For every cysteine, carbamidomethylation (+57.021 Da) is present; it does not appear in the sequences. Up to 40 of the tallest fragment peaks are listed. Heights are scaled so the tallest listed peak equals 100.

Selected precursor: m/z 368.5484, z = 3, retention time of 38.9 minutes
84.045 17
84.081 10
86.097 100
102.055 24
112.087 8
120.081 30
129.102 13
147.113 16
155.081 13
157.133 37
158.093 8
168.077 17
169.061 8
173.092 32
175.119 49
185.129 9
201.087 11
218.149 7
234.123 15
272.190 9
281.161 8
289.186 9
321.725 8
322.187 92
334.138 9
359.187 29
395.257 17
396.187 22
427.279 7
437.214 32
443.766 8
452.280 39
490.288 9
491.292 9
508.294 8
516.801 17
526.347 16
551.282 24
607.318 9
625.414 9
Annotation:
y(1) +R 175.119
y(4) 2+ +VLR 272.190
y(5) 2+ +V 321.725
y(6) 2+ +F 395.257
y(7) 2+ +N 452.280
y(8) 2+ +E 516.801
b(2) +AE 201.087
y(1)-NH3 158.093
y(3)-NH3 427.279
y(4)-NH3 526.347
y(5)-NH3 625.414
y(7)-NH3 2+ 443.766
a(2) 173.092
imm E-H2O 84.045
imm L/I 86.097
imm E 102.055
imm R-NH3 112.087
imm F 120.081
Candidate peptides:
1. AENFVVLRR - 99%
Calculated mass: 1102.6247 Da | Cleavages seen: 6 of 8 | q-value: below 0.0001 | From protein: Actin-related protein 2/3 complex subunit 4 (DPMN_120424, A0A9D4GJS2)

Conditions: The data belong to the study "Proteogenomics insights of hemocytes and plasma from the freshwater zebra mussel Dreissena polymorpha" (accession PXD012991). The sample derives from Dreissena polymorpha. Proteins were subjected to digestion with trypsin. For these measurements the instrument was Q Exactive.